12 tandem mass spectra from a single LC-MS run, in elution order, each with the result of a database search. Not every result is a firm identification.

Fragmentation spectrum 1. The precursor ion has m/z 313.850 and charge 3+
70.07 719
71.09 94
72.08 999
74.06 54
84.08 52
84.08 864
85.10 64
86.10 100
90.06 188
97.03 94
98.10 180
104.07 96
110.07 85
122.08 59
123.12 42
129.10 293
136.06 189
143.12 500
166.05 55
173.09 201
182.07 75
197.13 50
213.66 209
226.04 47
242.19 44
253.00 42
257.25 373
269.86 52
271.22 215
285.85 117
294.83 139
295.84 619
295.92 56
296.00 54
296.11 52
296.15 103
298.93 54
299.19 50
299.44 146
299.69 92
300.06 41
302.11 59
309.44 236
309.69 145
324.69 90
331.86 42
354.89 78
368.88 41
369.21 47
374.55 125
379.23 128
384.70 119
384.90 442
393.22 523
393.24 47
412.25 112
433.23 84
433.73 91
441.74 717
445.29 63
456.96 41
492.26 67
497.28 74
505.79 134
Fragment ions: no ion series assigned
Ranking: unknown

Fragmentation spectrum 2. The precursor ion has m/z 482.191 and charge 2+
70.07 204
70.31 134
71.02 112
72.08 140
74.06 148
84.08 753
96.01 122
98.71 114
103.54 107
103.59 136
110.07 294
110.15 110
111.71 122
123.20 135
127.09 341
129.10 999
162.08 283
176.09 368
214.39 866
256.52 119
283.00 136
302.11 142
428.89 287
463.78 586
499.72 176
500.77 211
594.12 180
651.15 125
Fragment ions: no ion series assigned
Ranking: not identified

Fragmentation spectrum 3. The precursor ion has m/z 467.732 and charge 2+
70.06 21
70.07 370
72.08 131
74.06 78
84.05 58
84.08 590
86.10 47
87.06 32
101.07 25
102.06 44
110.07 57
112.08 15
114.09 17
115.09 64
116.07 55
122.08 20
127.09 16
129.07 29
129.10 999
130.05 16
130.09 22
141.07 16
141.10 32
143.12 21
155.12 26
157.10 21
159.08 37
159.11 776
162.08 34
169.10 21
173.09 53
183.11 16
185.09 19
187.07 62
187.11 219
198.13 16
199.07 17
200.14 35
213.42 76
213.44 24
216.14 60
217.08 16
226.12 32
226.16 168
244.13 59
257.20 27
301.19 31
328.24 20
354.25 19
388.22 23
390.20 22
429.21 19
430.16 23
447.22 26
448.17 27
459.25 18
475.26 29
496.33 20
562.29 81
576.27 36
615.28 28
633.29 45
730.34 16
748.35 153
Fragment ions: 70.06 -> immonium P; 72.08 -> immonium V; 84.05 -> immonium E-H2O; 84.08 -> immonium K-NH3; 102.06 -> immonium E; 116.07 -> y1; 159.11 -> a2; 169.10 -> b2-H2O; 173.09 -> y2; 187.11 -> b2; 216.14 -> a3; 226.12 -> b3-H2O; 244.13 -> b3; 301.19 -> y3; 388.22 -> y4; 390.20 -> internal-SSSK; 475.26 -> y5; 562.29 -> y6; 730.34 -> y8-H2O; 748.35 -> y8
Ranking:
1) SVGESSSKGP (near certain)
PTMs: none | Calculated monoisotopic mass: 933.4403 Da | Intensity explained: 47% | Source protein: Keratin, type I cytoskeletal 10 (KRT10, P13645)

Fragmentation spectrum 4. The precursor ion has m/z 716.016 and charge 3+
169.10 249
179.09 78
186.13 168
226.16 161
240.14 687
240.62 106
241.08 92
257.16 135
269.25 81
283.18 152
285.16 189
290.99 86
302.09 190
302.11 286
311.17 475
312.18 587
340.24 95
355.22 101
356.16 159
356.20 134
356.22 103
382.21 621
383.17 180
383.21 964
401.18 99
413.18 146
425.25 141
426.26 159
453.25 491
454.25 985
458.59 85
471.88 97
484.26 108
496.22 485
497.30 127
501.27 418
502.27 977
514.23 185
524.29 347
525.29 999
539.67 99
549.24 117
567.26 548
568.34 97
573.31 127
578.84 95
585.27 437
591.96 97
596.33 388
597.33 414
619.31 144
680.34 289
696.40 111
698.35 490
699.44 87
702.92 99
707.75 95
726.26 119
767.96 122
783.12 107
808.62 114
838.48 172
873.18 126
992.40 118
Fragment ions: no ion series assigned
Ranking: unassigned

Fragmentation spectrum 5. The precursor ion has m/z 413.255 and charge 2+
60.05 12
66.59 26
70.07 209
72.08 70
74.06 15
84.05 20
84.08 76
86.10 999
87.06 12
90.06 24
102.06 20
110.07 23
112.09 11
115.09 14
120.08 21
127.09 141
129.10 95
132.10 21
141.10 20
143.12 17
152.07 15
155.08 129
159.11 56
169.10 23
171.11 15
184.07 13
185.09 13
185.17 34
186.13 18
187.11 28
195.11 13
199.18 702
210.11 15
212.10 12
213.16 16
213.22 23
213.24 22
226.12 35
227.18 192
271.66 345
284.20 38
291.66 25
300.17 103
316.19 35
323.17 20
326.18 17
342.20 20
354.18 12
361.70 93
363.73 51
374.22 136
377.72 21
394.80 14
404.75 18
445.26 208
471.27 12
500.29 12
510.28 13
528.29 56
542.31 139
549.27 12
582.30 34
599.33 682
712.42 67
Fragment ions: 70.07 -> immonium P; 86.10 -> immonium L/I; 90.06 -> y1; 112.09 -> immonium R-NH3; 127.09 -> internal-GP-CO; 141.10 -> internal-PA-CO; 143.12 -> internal-LG-CO; 155.08 -> internal-GP; 169.10 -> internal-PA; 171.11 -> internal-LG; 199.18 -> a2; 226.12 -> internal-GPA; 227.18 -> b2; 271.66 -> y6^2; 284.20 -> b3; 291.66 -> y7-NH3^2; 300.17 -> y7^2; 374.22 -> y4; 445.26 -> y5; 542.31 -> y6; 582.30 -> y7-NH3; 599.33 -> y7; 712.42 -> y8
Ranking:
1) LLGPAGARA (very likely)
PTMs: none | Calculated monoisotopic mass: 824.4868 Da | Intensity explained: 79% | Source protein: Proprotein convertase subtilisin/kexin type 9 (PCSK9, Q8NBP7)

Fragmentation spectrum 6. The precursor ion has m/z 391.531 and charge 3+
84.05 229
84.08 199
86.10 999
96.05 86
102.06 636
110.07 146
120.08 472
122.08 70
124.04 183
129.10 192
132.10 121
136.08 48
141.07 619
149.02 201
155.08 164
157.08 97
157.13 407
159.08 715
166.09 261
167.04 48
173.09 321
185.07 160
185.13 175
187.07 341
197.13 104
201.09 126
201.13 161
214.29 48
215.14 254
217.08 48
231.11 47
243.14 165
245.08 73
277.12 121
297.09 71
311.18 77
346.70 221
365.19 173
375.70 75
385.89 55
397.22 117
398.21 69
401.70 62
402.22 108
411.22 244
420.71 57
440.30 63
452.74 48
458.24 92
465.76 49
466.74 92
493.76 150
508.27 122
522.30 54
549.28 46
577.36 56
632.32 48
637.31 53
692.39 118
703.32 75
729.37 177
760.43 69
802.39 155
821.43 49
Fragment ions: no ion series assigned
Ranking: unidentified

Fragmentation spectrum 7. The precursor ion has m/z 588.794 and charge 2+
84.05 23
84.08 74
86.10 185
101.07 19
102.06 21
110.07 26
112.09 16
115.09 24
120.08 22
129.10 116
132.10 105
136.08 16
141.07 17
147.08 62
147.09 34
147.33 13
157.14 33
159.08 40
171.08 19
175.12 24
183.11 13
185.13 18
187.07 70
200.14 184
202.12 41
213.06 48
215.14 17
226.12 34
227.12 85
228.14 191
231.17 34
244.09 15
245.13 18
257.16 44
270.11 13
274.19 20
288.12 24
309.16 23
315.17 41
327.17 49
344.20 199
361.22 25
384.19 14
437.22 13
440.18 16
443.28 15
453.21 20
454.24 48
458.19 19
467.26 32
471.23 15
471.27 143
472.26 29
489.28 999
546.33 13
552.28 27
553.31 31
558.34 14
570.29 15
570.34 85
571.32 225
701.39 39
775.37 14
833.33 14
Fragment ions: no ion series assigned
Ranking: none found

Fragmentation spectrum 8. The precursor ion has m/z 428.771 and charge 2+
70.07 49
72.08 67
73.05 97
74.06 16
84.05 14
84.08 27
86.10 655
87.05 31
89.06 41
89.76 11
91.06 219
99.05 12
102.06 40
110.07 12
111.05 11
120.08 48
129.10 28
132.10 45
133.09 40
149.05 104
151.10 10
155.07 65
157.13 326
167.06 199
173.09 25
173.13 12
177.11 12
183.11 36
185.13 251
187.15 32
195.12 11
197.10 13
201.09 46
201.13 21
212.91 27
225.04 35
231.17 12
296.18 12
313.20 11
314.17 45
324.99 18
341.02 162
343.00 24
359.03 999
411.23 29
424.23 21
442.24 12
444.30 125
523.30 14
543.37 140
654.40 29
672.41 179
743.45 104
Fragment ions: 72.08 -> immonium V; 84.05 -> immonium E-H2O; 86.10 -> immonium L/I; 102.06 -> immonium E; 132.10 -> y1; 157.13 -> a2; 173.09 -> internal-AE-CO; 185.13 -> b2; 201.09 -> internal-AE; 231.17 -> y2; 313.20 -> internal-VGR; 314.17 -> b3; 442.24 -> internal-EVGR; 444.30 -> y4; 543.37 -> y5; 654.40 -> y6-H2O; 672.41 -> y6; 743.45 -> y7
Ranking:
1) LAEVGRVL (near certain)
PTMs: none | Calculated monoisotopic mass: 855.5178 Da | Intensity explained: 46% | Source protein: eEF1A lysine and N-terminal methyltransferase (METTL13, Q8N6R0)

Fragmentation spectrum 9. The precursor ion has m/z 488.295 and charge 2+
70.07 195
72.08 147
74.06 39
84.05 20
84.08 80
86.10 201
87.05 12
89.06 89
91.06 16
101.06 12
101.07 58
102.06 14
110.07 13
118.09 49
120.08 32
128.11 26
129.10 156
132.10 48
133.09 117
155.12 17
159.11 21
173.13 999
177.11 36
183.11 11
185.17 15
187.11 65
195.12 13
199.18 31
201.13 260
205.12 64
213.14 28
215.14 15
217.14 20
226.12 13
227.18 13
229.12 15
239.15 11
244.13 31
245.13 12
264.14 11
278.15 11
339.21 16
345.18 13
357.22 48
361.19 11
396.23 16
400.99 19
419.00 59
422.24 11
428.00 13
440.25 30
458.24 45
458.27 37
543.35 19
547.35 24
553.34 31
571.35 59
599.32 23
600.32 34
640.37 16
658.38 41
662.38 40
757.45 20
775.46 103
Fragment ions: 72.08 -> immonium V; 74.06 -> a1; 84.08 -> immonium K-NH3; 86.10 -> immonium L/I; 118.09 -> y1; 173.13 -> a2; 183.11 -> b2-H2O; 187.11 -> y2-H2O; 201.13 -> b2; 205.12 -> y2; 215.14 -> internal-TL; 229.12 -> internal-LD; 244.13 -> internal-DK; 245.13 -> internal-DK iso1; 345.18 -> internal-DKT; 357.22 -> internal-LDK; 458.27 -> internal-LDKT; 547.35 -> y5; 640.37 -> b6-H2O; 658.38 -> b6; 662.38 -> y6; 757.45 -> y7-H2O; 775.46 -> y7
Ranking:
1) TVLDKTLSV (near certain)
PTMs: none | Calculated monoisotopic mass: 974.5648 Da | Intensity explained: 62% | Source protein: Condensin-2 complex subunit G2 (NCAPG2, Q86XI2)

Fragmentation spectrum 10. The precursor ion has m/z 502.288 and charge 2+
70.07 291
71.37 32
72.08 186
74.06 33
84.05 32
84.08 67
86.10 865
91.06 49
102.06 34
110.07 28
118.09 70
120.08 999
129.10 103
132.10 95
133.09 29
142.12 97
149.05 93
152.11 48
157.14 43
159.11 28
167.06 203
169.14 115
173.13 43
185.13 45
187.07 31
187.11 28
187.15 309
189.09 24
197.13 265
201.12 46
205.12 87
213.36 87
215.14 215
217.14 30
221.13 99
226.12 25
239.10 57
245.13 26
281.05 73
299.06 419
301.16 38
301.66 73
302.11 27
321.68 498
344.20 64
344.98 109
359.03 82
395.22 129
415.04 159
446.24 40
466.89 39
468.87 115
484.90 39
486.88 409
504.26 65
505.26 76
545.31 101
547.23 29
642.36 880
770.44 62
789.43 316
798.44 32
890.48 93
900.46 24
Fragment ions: 70.07 -> immonium P; 72.08 -> immonium V; 74.06 -> immonium T; 86.10 -> immonium L/I; 118.09 -> y1; 120.08 -> immonium F; 187.15 -> a2; 197.13 -> b2-H2O; 215.14 -> b2; 217.14 -> internal-FP-CO; 245.13 -> internal-FP; 321.68 -> y6^2; 344.20 -> b3-H2O; 395.22 -> y7^2; 446.24 -> y4; 545.31 -> y5; 642.36 -> y6; 789.43 -> y7; 890.48 -> y8
Ranking:
1) LTFPVRDGV (near certain)
PTMs: none | Calculated monoisotopic mass: 1002.5498 Da | Intensity explained: 60%

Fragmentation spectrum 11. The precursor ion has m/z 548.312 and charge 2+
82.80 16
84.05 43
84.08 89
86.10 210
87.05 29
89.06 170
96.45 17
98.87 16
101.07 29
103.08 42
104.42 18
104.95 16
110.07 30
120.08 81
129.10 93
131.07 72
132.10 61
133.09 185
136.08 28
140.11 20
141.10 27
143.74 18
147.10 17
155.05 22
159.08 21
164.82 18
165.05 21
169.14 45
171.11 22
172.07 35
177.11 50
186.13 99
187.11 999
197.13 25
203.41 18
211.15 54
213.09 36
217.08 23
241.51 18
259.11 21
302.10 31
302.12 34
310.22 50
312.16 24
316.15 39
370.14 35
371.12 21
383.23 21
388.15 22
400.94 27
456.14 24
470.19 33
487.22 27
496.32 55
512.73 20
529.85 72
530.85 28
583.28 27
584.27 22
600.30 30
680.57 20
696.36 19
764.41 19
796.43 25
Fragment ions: no ion series assigned
Ranking: not identified

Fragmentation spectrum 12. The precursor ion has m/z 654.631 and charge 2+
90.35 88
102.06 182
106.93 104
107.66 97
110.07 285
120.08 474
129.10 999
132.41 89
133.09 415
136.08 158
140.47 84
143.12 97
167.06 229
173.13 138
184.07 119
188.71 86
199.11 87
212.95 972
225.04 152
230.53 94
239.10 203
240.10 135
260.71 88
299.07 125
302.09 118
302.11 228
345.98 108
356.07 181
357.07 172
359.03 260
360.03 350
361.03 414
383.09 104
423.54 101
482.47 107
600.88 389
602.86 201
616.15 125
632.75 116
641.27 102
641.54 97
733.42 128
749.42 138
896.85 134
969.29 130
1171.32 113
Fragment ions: no ion series assigned
Ranking: unassigned

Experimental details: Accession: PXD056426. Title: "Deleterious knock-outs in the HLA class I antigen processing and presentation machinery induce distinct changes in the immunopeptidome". The sample was prepared from Homo sapiens. Sample details: strain: HAP1; material: cultured cells; extract: HLA class I immunopeptides (W6/32 immunoprecipitation). No protease digestion was performed before the peptides were measured. Fragmentation by HCD; spectra measured on Q Exactive HF.